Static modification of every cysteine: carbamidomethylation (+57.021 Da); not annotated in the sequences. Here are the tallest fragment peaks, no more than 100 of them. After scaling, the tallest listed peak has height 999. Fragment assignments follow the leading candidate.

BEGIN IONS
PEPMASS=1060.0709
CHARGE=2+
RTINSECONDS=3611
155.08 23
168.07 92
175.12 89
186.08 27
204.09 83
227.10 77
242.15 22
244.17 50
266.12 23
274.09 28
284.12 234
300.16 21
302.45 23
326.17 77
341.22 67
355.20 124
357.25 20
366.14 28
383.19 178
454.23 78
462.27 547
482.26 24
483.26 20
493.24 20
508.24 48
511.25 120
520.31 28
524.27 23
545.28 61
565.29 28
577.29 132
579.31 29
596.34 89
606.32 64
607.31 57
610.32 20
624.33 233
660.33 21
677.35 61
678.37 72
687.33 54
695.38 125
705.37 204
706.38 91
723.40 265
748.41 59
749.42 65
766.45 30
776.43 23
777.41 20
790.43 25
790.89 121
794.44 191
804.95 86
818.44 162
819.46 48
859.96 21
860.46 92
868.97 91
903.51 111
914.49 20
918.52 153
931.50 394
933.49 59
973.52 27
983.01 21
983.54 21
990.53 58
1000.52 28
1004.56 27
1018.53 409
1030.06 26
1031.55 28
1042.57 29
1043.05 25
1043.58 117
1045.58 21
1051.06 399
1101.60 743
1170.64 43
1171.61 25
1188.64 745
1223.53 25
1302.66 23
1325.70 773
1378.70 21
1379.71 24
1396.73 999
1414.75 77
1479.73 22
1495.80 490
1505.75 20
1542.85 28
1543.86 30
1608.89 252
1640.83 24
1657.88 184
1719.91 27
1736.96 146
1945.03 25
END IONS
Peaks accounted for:
y1 +R	175.12
y4 +SLS	462.27
y5 +D	577.29
y8 +WLK	1004.56
y9 +P	1101.60
y10 +S	1188.64
y11 +H	1325.70
y12 +A	1396.73
y13 +V	1495.80
y13 2+	748.41
y14 +L	1608.89
y14 2+	804.95
y15 2+ +Q	868.97
y16 2+ +V	918.52
y18 2+ +PE	1031.55
b2 +GP	155.08
b3 +E	284.12
b4 +V	383.19
b5 +Q	511.25
b6 +L	624.33
b7 +V	723.40
b8 +A	794.44
b9 +H	931.50
b10 +S	1018.53
b13 +PWL	1414.75
b14 +K	1542.85
b15 +D	1657.88
b18 +SLS	1945.03
y10-H2O	1170.64
y10-NH3	1171.61
y12-NH3	1379.71
y15-NH3	1719.91
y15-NH3 2+	860.46
b5-H2O	493.24
b6-H2O	606.32
b6-NH3	607.31
b7-NH3	706.38
b8-H2O	776.43
b8-NH3	777.41
b10-H2O	1000.52
b15-NH3	1640.83
a4	355.20
a5	483.26
a6	596.34
a8	766.45
a9	903.51
a10	990.53
prec-H2O 2+	1051.06
internal-PE	227.10
internal-QL	242.15
internal-PEV	326.17
internal-VQL	341.22
internal-PEVQ	454.23
b14 isotope	1543.86
Peptide: GPEVQLVAHSPWLKDSLSR (very high)
Modified residues: none | Molecular formula: C95H151N27O28 | Monoisotopic mass: 2118.1222 Da | Mass error: +2.4 ppm | Cleavages seen: 15 of 18 | Order taken from the database: W12-L13, S16-S18

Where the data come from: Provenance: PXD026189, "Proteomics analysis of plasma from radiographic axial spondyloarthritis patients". Organism(s): Homo sapiens. The protease here was trypsin. Source instrument: Q Exactive HF.